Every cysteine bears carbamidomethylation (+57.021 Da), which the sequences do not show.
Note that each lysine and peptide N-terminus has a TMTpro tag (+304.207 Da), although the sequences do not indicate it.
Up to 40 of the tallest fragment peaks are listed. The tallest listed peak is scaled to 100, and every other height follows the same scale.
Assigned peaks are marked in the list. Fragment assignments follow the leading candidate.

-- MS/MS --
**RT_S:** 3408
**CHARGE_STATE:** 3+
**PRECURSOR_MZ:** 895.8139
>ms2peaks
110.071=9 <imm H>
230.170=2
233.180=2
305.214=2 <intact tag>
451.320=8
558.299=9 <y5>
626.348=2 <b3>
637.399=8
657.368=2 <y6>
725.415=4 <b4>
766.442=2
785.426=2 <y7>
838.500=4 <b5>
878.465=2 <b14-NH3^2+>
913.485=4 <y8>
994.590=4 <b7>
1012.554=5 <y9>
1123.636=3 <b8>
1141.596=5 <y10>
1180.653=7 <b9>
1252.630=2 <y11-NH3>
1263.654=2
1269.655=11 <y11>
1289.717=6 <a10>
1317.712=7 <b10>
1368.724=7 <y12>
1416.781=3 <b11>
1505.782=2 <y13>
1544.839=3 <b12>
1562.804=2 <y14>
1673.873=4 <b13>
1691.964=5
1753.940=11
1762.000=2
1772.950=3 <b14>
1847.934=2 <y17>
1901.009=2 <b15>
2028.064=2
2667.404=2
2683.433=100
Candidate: GYTVLGVEGHVQEVQQVPASQR - very strong
Mods: only the fixed ones; Elemental formula: C111[13C]7H190N32[15N]2O37; Calculated monoisotopic mass: 2684.4207 Da; Precursor error: -0.3 ppm; Explained intensity: 44%; Bonds covered: 14 of 21; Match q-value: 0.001; Protein's organism: Rattus norvegicus

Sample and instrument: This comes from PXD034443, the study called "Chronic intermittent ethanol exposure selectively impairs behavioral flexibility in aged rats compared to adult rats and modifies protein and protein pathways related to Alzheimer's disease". The sample analysed here came from Rattus norvegicus. Experimental condition: material: hippocampus; time: aged (70 weeks old at start); tmt mix: ethanol gavage and water gavage rats; fraction: 22. Peptides were generated by digestion with trypsin. Acquisition was done on Q Exactive HF.